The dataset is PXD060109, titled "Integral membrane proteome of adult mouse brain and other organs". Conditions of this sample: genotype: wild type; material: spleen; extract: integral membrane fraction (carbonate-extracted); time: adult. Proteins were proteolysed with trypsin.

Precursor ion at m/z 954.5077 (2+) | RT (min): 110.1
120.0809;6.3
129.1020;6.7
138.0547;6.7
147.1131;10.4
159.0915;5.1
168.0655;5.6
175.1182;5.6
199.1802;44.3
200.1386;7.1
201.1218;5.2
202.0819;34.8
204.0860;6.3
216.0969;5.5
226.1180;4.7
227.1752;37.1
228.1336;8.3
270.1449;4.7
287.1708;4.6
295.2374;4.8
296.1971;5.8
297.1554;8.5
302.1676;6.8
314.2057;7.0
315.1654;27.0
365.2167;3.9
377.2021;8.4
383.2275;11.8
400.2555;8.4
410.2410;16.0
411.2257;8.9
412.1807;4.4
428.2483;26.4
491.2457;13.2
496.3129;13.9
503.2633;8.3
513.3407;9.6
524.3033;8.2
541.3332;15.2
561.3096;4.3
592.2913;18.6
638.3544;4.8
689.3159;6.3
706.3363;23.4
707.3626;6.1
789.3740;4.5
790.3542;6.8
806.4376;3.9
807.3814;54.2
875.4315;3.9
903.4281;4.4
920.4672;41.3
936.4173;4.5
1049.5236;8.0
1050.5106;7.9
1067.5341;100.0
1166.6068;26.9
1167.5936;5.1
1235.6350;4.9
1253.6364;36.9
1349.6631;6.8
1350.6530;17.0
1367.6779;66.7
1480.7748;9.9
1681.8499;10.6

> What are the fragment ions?
1067.5341,y9
1367.6779,y12
807.3814,y7
199.1802,a2
920.4672,y8
227.1752,b2
1253.6364,y11
202.0819,internal SN
315.1654,internal LSN
1166.6068,y10
428.2483,b4
706.3363,y6
592.2913,y5
1350.6530,y12-NH3
410.2410,b4-H2O
541.3332,b5
491.2457,y4
1681.8499,y15
147.1131,y1
1480.7748,y13
513.3407,a5
411.2257,b4-NH3
297.1554,internal LSN-H2O
400.2555,a4
377.2021,y3
228.1336,internal NI
524.3033,b5-NH3
1049.5236,y9-H2O
1050.5106,y9-NH3
200.1386,internal NI-CO
314.2057,b3
1349.6631,y12-H2O
790.3542,y7-NH3
129.1020,y1-H2O
689.3159,y6-NH3
120.0809,immonium F
296.1971,b3-H2O
216.0969,internal TN
201.1218,internal LS
1235.6350,y11-H2O
638.3544,b6-NH3
789.3740,y7-H2O

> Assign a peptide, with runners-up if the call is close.
LLSNINSVFLTNTNTEK (confidence 0.99)